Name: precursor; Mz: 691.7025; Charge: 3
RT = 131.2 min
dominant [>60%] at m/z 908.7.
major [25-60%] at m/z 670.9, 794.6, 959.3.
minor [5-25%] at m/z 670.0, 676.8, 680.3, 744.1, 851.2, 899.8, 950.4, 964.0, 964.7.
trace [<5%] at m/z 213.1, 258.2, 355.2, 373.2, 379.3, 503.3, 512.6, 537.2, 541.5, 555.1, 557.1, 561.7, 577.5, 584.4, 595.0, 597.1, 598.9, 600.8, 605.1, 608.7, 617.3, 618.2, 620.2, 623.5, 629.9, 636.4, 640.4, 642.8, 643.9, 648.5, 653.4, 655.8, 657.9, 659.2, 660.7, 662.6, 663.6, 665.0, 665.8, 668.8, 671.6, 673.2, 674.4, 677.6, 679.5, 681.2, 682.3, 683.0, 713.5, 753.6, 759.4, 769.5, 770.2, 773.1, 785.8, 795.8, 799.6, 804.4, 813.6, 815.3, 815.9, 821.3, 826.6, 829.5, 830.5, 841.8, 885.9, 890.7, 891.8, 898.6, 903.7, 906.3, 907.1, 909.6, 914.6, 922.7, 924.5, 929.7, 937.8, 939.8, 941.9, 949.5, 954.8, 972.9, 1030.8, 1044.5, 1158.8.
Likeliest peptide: [+57.0215]-VTDLTTVQEYLLHEVQK (confidence 0.80)
Precursor neutral mass: 2072.086 Da
Fragment annotation: 373.2 b3, 640.4 y5, 643.9 y10 2+, 744.1 y12 2+, 753.6 y6, 794.6 y13 2+, 851.2 y14 2+, 908.7 y15 2+, 959.3 y16 2+, 964.0 b16 2+

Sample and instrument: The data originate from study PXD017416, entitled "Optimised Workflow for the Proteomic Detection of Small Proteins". Sample species: Bacillus subtilis subsp. subtilis str. 168. Conditions of this sample: strain: 168 trp+; material: cells; extract: Lys-C digest; method: LTQ Orbitrap Elite, CID. Which fragmentation method? CID. Expect fragment mass errors of up to 0.5 m/z.